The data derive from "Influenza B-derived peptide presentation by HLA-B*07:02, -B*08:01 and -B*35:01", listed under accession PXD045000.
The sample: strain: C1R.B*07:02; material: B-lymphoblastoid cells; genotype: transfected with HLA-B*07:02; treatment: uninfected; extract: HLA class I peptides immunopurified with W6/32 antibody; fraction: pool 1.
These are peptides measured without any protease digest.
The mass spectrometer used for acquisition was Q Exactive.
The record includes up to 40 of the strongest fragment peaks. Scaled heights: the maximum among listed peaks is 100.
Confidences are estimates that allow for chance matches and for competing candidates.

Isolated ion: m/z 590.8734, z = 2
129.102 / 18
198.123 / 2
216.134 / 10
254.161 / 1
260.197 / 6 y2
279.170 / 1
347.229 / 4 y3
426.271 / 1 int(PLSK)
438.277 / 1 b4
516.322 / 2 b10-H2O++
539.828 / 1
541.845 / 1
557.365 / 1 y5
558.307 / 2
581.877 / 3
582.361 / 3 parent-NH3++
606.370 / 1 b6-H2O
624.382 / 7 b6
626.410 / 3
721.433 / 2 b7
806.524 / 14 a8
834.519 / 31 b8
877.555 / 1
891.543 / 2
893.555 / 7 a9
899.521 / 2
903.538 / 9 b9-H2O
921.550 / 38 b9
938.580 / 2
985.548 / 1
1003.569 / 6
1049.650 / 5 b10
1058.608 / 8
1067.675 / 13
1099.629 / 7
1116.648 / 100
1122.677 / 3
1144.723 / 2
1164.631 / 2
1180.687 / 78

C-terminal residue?
Leucine or isoleucine, i.e. L/I.

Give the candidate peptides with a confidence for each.
APIRVSPLSKL [very strong]